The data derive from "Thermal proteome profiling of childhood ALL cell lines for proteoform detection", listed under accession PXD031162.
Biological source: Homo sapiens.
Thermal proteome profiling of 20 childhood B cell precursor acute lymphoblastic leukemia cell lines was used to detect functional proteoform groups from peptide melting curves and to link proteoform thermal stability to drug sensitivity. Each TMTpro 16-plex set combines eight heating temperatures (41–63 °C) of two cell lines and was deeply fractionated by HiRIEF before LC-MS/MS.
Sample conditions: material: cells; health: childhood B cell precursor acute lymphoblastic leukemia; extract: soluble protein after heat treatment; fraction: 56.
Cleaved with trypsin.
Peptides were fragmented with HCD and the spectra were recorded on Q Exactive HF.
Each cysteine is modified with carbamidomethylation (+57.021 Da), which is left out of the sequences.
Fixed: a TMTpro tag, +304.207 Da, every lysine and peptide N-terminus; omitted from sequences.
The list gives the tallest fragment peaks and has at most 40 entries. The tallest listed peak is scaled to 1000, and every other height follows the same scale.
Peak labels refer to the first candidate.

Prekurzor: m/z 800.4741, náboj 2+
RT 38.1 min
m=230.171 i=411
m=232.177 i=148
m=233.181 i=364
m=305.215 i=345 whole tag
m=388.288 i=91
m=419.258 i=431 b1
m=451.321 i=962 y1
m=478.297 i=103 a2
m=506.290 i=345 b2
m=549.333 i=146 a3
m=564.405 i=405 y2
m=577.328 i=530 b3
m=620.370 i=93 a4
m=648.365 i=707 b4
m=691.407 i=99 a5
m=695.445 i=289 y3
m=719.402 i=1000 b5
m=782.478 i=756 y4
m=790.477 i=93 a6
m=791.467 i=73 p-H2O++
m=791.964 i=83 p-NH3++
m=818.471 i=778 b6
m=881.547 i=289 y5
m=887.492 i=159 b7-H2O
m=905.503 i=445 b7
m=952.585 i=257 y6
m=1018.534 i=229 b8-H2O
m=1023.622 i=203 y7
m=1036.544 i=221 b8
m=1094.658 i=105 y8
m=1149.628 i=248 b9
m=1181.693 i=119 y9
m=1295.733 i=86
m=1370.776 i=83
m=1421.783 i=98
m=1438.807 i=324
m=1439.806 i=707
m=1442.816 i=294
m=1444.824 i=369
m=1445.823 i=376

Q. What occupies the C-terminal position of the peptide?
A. Lysine, written K.

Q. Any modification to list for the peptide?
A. None.

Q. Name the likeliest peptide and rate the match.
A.
  NSAAAVSMLK, 99%

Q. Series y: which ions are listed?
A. y1, y2, y3, y4, y5, y6, y7, y8 and y9.